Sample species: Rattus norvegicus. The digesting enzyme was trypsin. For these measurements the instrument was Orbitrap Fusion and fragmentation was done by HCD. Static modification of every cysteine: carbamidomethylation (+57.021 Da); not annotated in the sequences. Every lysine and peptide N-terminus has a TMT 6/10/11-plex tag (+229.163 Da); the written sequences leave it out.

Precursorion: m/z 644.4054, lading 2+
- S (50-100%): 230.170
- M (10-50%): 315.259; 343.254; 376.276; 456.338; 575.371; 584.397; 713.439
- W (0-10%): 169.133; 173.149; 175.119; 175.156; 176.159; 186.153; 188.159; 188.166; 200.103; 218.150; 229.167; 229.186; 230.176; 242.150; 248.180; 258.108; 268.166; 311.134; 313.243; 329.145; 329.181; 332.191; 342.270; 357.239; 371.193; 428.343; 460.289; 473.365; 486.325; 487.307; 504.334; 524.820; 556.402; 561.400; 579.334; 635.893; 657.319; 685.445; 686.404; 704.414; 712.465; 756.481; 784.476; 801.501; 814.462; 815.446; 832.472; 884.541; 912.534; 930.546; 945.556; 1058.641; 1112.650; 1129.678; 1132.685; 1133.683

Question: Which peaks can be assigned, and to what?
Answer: int(AQ) (200.103) | cleaved tag (230.170) | int(IQ) (242.150) | int(QE) (258.108) | int(QEA-H2O) (311.134) | a1+ (315.259) | int(QEA) (329.145) | b1+ (343.254) | int(IQE) (371.193) | y1+ (376.276) | a2+ (428.343) | b2+ (456.338) | y2-H2O+ (486.325) | y2-NH3+ (487.307) | y2+ (504.334) | a3+ (556.402) | y3+ (575.371) | b3+ (584.397) | parent-NH3++ (635.893) | a4+ (685.445) | y4-H2O+ (686.404) | y4+ (704.414) | b4+ (713.439) | a5+ (756.481) | b5+ (784.476) | y5-H2O+ (814.462) | y5-NH3+ (815.446) | y5+ (832.472) | a6+ (884.541) | b6+ (912.534) | y6+ (945.556)

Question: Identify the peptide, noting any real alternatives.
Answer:
  LIQEAQK 99%

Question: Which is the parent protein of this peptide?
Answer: Phosphoethanolamine/phosphocholine phosphatase 1 (Phospho1, G3V6P4), residues 289 to 295.

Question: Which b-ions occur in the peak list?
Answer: b1, b2, b3, b4, b5 and b6.

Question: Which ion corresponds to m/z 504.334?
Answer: mz=504.334; ion=y2+; description=the last 2 residues (QK), charge 1+